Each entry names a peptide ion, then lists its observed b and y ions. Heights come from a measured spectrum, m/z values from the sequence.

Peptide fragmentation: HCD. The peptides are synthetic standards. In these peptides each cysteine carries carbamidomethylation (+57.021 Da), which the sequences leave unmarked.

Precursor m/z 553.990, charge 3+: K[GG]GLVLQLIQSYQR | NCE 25
> 175.119|4 <y1>
> 303.178|4 <y2>
> 313.205|4 <b5²⁺>
> 341.169|7 <y5²⁺>
> 377.235|24 <b6²⁺>
> 397.711|9 <y6²⁺>
> 413.251|2 <b3>
> 433.777|24 <b7²⁺>
> 454.253|3 <y7²⁺>
> 466.241|10 <y3>
> 490.319|8 <b8²⁺>
> 512.319|12 <b4>
> 518.283|1 <y8²⁺>
> 553.273|41 <y4>
> 625.403|18 <b5>
> 681.331|100 <y5>
> 753.462|47 <b6>
> 794.416|34 <y6>
> 866.546|59 <b7>
> 907.500|19 <y7>
> 979.630|9 <b8>
> 1035.558|1 <y8>

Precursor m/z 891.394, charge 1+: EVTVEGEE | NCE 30
> 148.060|24 <y1>
> 229.118|45 <b2>
> 330.166|100 <b3>
> 334.124|12 <y3>
> 429.234|19 <b4>
> 463.167|26 <y4>
> 558.277|9 <b5>
> 562.235|12 <y5>
> 663.283|5 <y6>

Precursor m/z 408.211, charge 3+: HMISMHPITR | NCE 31
> 175.119|12 <y1>
> 243.655|25 <y4²⁺>
> 269.107|26 <b2>
> 276.167|15 <y2>
> 312.185|9 <y5²⁺>
> 369.165|2 <b6²⁺>
> 382.191|10 <b3>
> 389.251|22 <y3>
> 421.221|5 <y7²⁺>
> 469.223|12 <b4>
> 474.233|1 <b8²⁺>
> 477.763|4 <y8²⁺>
> 486.303|100 <y4>
> 543.283|1 <y9²⁺>
> 600.263|12 <b5>
> 623.362|9 <y5>
> 737.322|1 <b6>
> 754.403|2 <y6>
> 841.435|11 <y7>

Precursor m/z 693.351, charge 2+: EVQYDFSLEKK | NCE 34
> 147.113|26 <y1>
> 229.118|21 <b2>
> 275.208|57 <y2>
> 357.177|19 <b3>
> 376.221|6 <y6²⁺>
> 404.250|25 <y3>
> 433.735|4 <y7²⁺>
> 515.266|5 <y8²⁺>
> 517.334|21 <y4>
> 579.295|7 <y9²⁺>
> 604.366|43 <y5>
> 628.830|4 <y10²⁺>
> 751.435|59 <y6>
> 866.462|70 <y7>
> 1029.525|100 <y8>
> 1157.584|31 <y9>

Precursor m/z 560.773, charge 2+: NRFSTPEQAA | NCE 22
> 161.092|21 <y2>
> 289.151|8 <y3>
> 352.180|3 <b6²⁺>
> 416.701|10 <b7²⁺>
> 418.220|3 <b3>
> 480.730|51 <b8²⁺>
> 505.252|7 <b4>
> 515.246|32 <y5>
> 516.249|100 <b9²⁺>
> 606.299|63 <b5>
> 616.294|4 <y6>
> 832.395|22 <b7>
> 850.394|2 <y8>
> 960.453|30 <b8>

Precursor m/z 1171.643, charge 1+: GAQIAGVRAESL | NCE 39
> 129.066|24 <b2>
> 132.102|1 <y1>
> 219.134|6 <y2>
> 257.124|100 <b3>
> 370.208|24 <b4>
> 441.246|9 <b5>
> 498.267|12 <b6>
> 575.315|6 <y5>
> 597.336|6 <b7>
> 674.383|3 <y6>
> 731.405|5 <y7>
> 753.437|17 <b8>
> 802.442|7 <y8>
> 824.474|2 <b9>
> 915.526|3 <y9>
> 953.516|12 <b10>
> 1040.548|7 <b11>
> 1043.584|2 <y10>

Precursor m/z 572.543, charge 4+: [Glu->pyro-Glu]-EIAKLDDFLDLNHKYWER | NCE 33
> 175.119|8 <y1>
> 225.123|2 <b2>
> 296.160|2 <b3>
> 304.162|3 <y2>
> 382.533|2 <y8³⁺>
> 391.203|1 <y5²⁺>
> 420.876|2 <y9³⁺>
> 424.255|4 <b4>
> 458.570|5 <y10³⁺>
> 459.733|16 <y6²⁺>
> 490.241|9 <y3>
> 516.754|15 <y7²⁺>
> 537.340|7 <b5>
> 573.296|27 <y8²⁺>
> 630.810|100 <y9²⁺>
> 652.366|14 <b6>
> 653.304|20 <y4>
> 664.671|2 <y15³⁺>
> 687.352|50 <y10²⁺>
> 688.350|19 <y16³⁺>
> 760.886|6 <y11²⁺>
> 767.393|44 <b7>
> 781.399|16 <y5>
> 818.399|4 <y12²⁺>
> 875.913|4 <y13²⁺>
> 914.462|13 <b8>
> 918.458|8 <y6>
> 932.455|2 <y14²⁺>
> 1032.501|3 <y7>
> 1142.573|1 <b10>

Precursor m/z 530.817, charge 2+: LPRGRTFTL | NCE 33
> 132.102|4 <y1>
> 211.144|1 <b2>
> 233.150|7 <y2>
> 290.688|2 <b5²⁺>
> 341.211|2 <b6²⁺>
> 367.245|1 <b3>
> 414.746|2 <b7²⁺>
> 425.748|3 <y7²⁺>
> 465.269|5 <b8²⁺>
> 474.275|100 <y8²⁺>
> 694.388|5 <y6>

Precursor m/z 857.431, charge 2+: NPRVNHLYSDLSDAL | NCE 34
> 132.102|4 <y1>
> 203.139|8 <y2>
> 368.204|6 <b3>
> 416.233|51 <b7²⁺>
> 467.272|7 <b4>
> 497.764|21 <b8²⁺>
> 541.281|14 <b9²⁺>
> 581.315|20 <b5>
> 598.794|100 <b10²⁺>
> 655.336|13 <b11²⁺>
> 698.852|7 <b12²⁺>
> 718.374|49 <b6>
> 756.365|25 <b13²⁺>
> 791.884|5 <b14²⁺>
> 831.458|33 <b7>
> 994.522|18 <b8>
> 1196.581|21 <b10>
> 1511.724|4 <b13>

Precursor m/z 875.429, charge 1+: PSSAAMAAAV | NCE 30
> 185.092|9 <b2>
> 272.124|20 <b3>
> 343.161|46 <b4>
> 414.198|100 <b5>
> 545.239|55 <b6>
> 616.276|58 <b7>
> 687.313|55 <b8>
> 758.350|28 <b9>